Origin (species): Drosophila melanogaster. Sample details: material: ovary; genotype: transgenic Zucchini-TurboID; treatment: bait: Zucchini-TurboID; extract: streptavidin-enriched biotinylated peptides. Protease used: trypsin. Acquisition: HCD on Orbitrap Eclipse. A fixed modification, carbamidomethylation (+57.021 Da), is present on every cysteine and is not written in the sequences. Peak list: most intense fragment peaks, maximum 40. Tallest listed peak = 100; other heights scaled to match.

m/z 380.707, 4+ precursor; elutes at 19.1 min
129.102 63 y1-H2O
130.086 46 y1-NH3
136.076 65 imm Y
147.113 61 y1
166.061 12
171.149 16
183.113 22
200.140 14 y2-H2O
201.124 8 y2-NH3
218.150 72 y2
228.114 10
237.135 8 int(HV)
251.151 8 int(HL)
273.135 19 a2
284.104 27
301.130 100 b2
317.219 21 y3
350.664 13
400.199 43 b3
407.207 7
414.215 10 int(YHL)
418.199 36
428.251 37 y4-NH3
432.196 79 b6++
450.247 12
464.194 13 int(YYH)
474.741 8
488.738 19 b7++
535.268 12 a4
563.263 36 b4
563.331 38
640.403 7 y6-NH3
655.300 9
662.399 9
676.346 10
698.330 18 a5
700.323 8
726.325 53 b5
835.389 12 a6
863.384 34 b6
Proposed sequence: YHVYYHLVQVAK
How sure: firm
Lower-ranked matches: nothing close
PTMs: none | Elemental formula: C74H106N18O17 | Monoisotopic mass: 1518.7983 Da | Share of listed intensity explained: 78% | Backbone bonds with an ion: 9 of 11 | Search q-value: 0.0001 | Neutral mass: 1518.799 Da